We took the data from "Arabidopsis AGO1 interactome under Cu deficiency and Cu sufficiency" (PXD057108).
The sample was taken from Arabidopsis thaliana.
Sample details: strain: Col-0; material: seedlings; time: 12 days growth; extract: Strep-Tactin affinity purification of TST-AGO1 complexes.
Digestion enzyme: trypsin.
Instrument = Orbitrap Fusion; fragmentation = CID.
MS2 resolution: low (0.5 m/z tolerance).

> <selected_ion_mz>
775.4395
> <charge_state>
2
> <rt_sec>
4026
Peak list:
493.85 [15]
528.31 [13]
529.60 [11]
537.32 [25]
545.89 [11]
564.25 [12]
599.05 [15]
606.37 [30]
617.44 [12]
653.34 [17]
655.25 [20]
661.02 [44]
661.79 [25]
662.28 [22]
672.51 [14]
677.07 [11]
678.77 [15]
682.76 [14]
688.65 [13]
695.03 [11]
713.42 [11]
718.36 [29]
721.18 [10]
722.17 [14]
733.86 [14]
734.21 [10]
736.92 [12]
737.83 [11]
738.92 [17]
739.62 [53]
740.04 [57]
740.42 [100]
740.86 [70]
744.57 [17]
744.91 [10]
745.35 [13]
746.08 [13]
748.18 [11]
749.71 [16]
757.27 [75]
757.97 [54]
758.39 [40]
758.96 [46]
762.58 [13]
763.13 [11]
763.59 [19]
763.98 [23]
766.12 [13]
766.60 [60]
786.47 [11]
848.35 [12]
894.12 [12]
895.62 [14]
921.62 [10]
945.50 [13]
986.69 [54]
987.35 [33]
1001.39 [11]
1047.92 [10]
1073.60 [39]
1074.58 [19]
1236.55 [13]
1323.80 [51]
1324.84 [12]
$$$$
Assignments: y6 606.37 | y10 986.69 | y10 2+ 493.85 | y11 1073.60 | y11 2+ 537.32 | y12 1236.55 | y13 1323.80 | b5 564.25 | p-H2O 2+ 766.60 | y11 iso1 1074.58 | y13 iso1 1324.84
Shortlist:
* LISYSPLGLGMLTGK, 0.99
Modified residues: none; Calculated monoisotopic mass: 1548.8586 Da; Cleavages seen: 5 of 14; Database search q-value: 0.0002; Precursor neutral mass: 1548.864 Da; Residues the ladder does not order: P6-L9, G10-K15